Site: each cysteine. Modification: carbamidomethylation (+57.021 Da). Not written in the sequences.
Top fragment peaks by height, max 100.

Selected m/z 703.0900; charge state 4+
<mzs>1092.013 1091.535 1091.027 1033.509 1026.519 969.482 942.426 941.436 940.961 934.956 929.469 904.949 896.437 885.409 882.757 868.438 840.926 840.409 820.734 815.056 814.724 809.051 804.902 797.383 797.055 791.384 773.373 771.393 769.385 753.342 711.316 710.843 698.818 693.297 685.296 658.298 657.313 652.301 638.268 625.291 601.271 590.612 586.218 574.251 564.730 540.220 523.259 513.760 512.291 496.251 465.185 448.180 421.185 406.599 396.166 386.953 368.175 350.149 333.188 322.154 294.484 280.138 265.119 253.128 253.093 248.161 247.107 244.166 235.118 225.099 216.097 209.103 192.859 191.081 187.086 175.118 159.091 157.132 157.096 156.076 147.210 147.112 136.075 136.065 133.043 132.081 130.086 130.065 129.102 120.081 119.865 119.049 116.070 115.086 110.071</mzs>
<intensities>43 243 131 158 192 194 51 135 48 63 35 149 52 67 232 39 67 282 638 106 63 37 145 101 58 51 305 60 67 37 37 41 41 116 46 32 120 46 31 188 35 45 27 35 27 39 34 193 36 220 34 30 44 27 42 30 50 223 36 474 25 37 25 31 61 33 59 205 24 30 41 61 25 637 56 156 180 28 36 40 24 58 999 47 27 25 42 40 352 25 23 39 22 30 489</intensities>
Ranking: {"YWAAHDKEEAANRVQVTSQEYSAR": "99%"}
Mods: none | Formula: C121H181N37O41 | Matched intensity: 62% | From protein: Contactin-1 (CNTN1, Q12860) | Protein positions: 844-867 | Taxon: Homo sapiens | Observed mass: 2808.331 Da | Order taken from the database: E9-A10, N12-Q15, S22-A23
Labelled peaks: immonium H (110.07), immonium Y (136.08), immonium W (159.09), y1 (175.12), internal AH (209.10), internal SQ (216.10), internal HD-CO (225.10), internal HD (253.09), internal AAH (280.14), a2 (322.15), y3 (333.19), b2 (350.15), y6-H2O 2+ (368.18), b3 (421.19), y4 (496.25), b15 3+ (590.61), b10 2+ (601.27), y5 (625.29), b17 3+ (657.31), b12-NH3 2+ (685.30), precursor-NH3 4+ (698.82), y6 (753.34), y13 2+ (769.39), y20 3+ (773.37), y21 3+ (797.06), y21 3+ isotope (797.38), y14 2+ (804.90), y22 3+ (820.73), y23 3+ (882.76), b15 2+ (885.41), y16-NH3 2+ (896.44), y16 2+ (904.95), b16 2+ (934.96), y8 (941.44), y17 2+ (969.48), y18 2+ (1033.51), y19 2+ (1091.03), y19 2+ isotope (1091.54)

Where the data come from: organism=Homo sapiens. The sample: material: urine; clinical group: healthy; extract: protein fraction (ultrafiltration retentate, digested); fraction: fraction 7-9; method: LC-MS/MS, Q Exactive. Ions fragmented via HCD.